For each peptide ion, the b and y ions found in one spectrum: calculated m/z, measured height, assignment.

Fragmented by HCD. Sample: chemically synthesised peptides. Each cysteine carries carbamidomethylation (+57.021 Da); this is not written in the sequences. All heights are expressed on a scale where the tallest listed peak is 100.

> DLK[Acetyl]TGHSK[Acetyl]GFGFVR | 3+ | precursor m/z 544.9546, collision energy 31
175.119   6 y1; 229.118   7 b2; 274.187   2 y2; 399.224   10 b3; 421.256   2 y3
470.256   1 y8(2+); 478.277   11 y4; 538.785   22 y9(2+); 567.296   19 y10(2+); 617.820   56 y11(2+)
625.346   5 y5; 682.367   24 y6; 702.873   100 y12(2+); 759.415   1 y13(2+); 852.473   10 y7
939.505   26 y8; 1076.564   2 y9; 1133.585   5 y10; 1234.633   1 y11

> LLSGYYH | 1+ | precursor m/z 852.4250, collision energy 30
156.077   90 y1; 319.140   100 y2; 482.203   12 y3; 534.292   17 b5; 539.225   17 y4
626.257   39 y5; 697.356   6 b6; 739.341   10 y6

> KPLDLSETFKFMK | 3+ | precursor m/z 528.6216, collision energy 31
147.113   39 y1; 226.155   7 b2; 278.153   9 y2; 339.239   4 b3; 350.696   4 y5(2+)
392.216   3 b7(2+); 401.220   13 y6(2+); 425.222   16 y3; 454.266   12 b4; 465.741   3 y7(2+)
509.257   11 y8(2+); 553.317   15 y4; 565.799   10 y9(2+); 567.350   16 b5; 580.322   3 b10(2+)
623.313   15 y10(2+); 653.856   11 b11(2+); 654.382   16 b6; 679.855   23 y11(2+); 700.385   23 y5
719.376   21 b12(2+); 728.381   100 y12(2+); 783.425   16 b7; 801.433   26 y6; 884.472   6 b8
930.475   10 y7; 1017.507   15 y8; 1031.541   6 b9; 1130.591   5 y9; 1245.618   11 y10
1358.702   3 y11

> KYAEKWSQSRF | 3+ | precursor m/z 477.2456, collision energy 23
569.786   45 y9(2+); 624.310   18 y5; 651.317   100 y10(2+)

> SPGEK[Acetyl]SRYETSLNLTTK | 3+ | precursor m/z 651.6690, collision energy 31
147.113   7 y1; 185.092   14 b2; 242.114   4 b3; 248.160   12 y2; 349.208   8 y3
371.156   3 b4; 392.701   1 b7(2+); 462.292   3 y4; 538.754   4 b9(2+); 541.262   3 b5
576.335   6 y5; 589.278   4 b10(2+); 632.794   1 b11(2+); 663.357   3 y11(2+); 689.419   3 y6
706.873   17 y12(2+); 746.357   4 b13(2+); 776.451   6 y7; 791.925   24 y13(2+); 802.899   3 b14(2+)
856.447   15 y14(2+); 877.499   6 y8; 884.957   100 y15(2+); 933.484   11 y16(2+); 1006.542   1 y9
1076.501   1 b9; 1169.605   1 y10

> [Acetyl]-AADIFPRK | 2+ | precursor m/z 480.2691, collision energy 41
147.113   3 y1; 185.092   36 b2; 274.171   4 y4(2+); 300.119   32 b3; 303.214   7 y2
330.713   2 y5(2+); 388.227   4 y6(2+); 400.267   77 y3; 413.203   2 b4; 423.745   1 y7(2+)
547.335   100 y4; 660.419   58 y5; 775.446   36 y6; 846.483   15 y7

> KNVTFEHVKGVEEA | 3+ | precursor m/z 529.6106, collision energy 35
219.098   28 y2; 243.145   17 b2; 342.214   38 b3; 428.719   100 b7(2+); 434.730   17 y8(2+)
443.261   17 b4; 478.253   24 b8(2+); 542.301   28 b9(2+); 570.812   59 b10(2+); 572.785   10 y10(2+)
590.330   14 b5; 620.346   41 b11(2+); 623.309   14 y11(2+); 632.325   55 y6; 684.867   65 b12(2+)
719.372   41 b6; 729.865   24 y13(2+); 731.393   34 y7; 749.388   28 b13(2+); 856.431   52 b7
868.452   21 y8; 955.500   48 b8; 1144.563   10 y10; 1245.611   14 y11

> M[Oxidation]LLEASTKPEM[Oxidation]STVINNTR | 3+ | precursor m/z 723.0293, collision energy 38
175.119   32 y1; 261.127   100 b2; 276.167   4 y2; 374.211   80 b3; 390.210   8 y3
503.253   4 b4; 504.252   36 y4; 617.337   46 y5; 639.311   20 y11(2+); 703.359   16 y12(2+)
716.405   26 y6; 797.399   8 y14(2+); 817.453   28 y7; 832.917   10 y15(2+); 897.439   10 y16(2+)
904.485   40 y8; 953.981   4 y17(2+); 987.518   26 b9; 1051.520   12 y9; 1116.561   20 b10
1180.563   8 y10; 1277.615   80 y11; 1405.710   2 y12

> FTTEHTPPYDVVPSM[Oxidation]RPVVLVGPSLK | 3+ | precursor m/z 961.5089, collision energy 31
147.113   17 y1; 249.123   7 b2; 260.197   14 y2; 347.229   3 y3; 444.282   20 y4
479.214   6 b4; 501.303   45 y5; 595.262   8 b10(2+); 600.372   13 y6; 616.273   39 b5
713.456   8 y7; 717.320   100 b6; 748.437   18 y14(2+); 797.971   4 y15(2+); 847.505   10 y16(2+)
1008.645   10 y10; 1035.077   14 y19(2+); 1083.603   100 y20(2+); 1134.127   20 y21(2+); 1142.078   4 b20(2+)
1189.516   13 b10; 1202.656   3 y22(2+); 1220.122   3 b22(2+); 1288.584   7 b11; 1387.653   7 b12
1495.866   18 y14

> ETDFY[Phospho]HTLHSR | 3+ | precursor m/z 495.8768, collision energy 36
175.119   40 y1; 200.109   20 y3(2+); 231.098   3 b2; 256.651   2 y4(2+); 262.151   55 y2
307.174   3 y5(2+); 375.704   48 y6(2+); 399.210   75 y3; 497.219   73 y7(2+); 512.294   58 y4
570.753   43 y8(2+); 613.342   100 y5; 628.266   41 y9(2+); 678.790   3 y10(2+); 750.401   42 y6
993.430   11 y7

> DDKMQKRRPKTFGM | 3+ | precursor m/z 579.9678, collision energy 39
150.058   73 y1; 207.080   34 y2; 231.061   8 b2; 354.148   5 y3; 359.156   2 b3
490.197   3 b4; 496.777   3 y8(2+); 529.780   4 b8(2+); 560.824   8 y9(2+); 624.853   36 y10(2+)
642.354   8 b10(2+); 690.374   100 y11(2+); 692.878   4 b11(2+); 754.421   52 y12(2+); 766.412   13 b12(2+)
794.922   31 b13(2+); 811.935   11 y13(2+)